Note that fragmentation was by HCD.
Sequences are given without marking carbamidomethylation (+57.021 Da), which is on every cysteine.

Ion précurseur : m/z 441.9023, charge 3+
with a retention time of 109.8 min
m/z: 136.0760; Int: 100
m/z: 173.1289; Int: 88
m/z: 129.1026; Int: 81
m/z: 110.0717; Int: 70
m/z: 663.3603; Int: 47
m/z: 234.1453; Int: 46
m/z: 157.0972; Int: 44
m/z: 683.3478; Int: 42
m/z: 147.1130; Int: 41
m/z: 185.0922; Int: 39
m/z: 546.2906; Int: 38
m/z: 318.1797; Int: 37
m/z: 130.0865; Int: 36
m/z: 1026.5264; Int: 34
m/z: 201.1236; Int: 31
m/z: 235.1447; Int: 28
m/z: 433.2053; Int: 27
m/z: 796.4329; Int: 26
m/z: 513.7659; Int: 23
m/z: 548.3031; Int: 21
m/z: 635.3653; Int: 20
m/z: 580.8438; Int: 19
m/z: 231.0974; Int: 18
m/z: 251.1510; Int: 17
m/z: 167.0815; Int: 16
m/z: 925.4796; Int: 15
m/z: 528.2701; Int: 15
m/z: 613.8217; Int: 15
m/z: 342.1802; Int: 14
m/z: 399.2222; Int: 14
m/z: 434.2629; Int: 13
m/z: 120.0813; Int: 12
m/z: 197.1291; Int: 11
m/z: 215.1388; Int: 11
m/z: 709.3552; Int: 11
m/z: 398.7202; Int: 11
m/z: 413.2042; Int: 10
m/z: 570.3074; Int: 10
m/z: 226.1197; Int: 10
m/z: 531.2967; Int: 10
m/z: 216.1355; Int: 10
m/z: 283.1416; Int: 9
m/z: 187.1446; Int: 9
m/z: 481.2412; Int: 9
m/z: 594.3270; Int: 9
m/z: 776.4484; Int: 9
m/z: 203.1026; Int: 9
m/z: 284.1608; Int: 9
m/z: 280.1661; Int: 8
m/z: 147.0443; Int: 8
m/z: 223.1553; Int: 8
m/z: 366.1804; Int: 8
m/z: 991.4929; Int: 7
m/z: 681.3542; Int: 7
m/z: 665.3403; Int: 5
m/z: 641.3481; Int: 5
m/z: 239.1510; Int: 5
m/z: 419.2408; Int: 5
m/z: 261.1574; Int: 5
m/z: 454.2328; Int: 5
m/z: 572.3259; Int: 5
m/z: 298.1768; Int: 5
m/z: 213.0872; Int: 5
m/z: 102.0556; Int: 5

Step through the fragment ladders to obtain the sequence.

From precursor m/z 441.9023 and charge 3+, the neutral mass comes to 1322.685 Da.

From a start of water plus a proton (19.018), the y ions read from the C-terminal end:
y1 147.1130: +128.0952 = K
y2 261.1574: +114.0444 = N
y3 318.1797: +57.0223 = G
y4 433.2053: +115.0256 = D
y5 546.2906: +113.0853 = L/I
y6 683.3478: +137.0572 = H
y7 796.4329: +113.0851 = L/I
y8 925.4796: +129.0467 = E
y9 1026.5264: +101.0468 = T
Difference between MH+ and the last y ion: 297.17 = unidentified residues

b ions: N-terminus first, starting mass one proton (1.007):
b2 185.0922: +184.0849 = a gap that could be P + S
b3 298.1768: +113.0846 = L/I
b4 399.2222: +101.0454 = T
b5 528.2701: +129.0479 = E
b6 641.3481: +113.0780 = L/I

These steps get as far as (184.0849 Da)LTELHLDGNK, leaving the gaps open. L stands for leucine or isoleucine, which have the same mass.

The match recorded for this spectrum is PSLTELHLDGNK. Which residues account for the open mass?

PS weighs 184.085, for the gap of 184.0849.
Whole peptide: calculated 1322.683 Da, measured 1322.685.

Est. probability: 99%
Ions assigned:
m/z 102.0556: imm. E
m/z 110.0717: imm. H
m/z 129.1026: y1-H2O
m/z 130.0865: y1-NH3
m/z 147.1130: y1
m/z 157.0972: a2
m/z 167.0815: b2-H2O
m/z 173.1289: internal-SL-CO
m/z 185.0922: b2
m/z 187.1446: internal-LT-CO
m/z 197.1291: internal-LT-H2O
m/z 201.1236: internal-SL
m/z 203.1026: internal-TE-CO
m/z 213.0872: internal-TE-H2O
m/z 215.1388: internal-LT
m/z 223.1553: internal-LH-CO
m/z 231.0974: internal-TE
m/z 251.1510: internal-LH
m/z 261.1574: y2
m/z 280.1661: b3-H2O
m/z 298.1768: b3
m/z 318.1797: y3
m/z 342.1802: y6++
m/z 366.1804: internal-HLD
m/z 398.7202: y7++
m/z 399.2222: b4
m/z 433.2053: y4
m/z 454.2328: y8-H2O++
m/z 481.2412: internal-TELH
m/z 513.7659: y9++
m/z 528.2701: b5
m/z 546.2906: y5
m/z 570.3074: y10++
m/z 613.8217: y11++
m/z 641.3481: b6
m/z 665.3403: y6-H2O
m/z 683.3478: y6
m/z 796.4329: y7
m/z 925.4796: y8
m/z 1026.5264: y9
Another precursor seems to contribute: YVRPFLNSISK (3+), giving y2 234.1453, b3 419.2408, y4 434.2629, y5 548.3031, b5 663.3603, b6 776.4484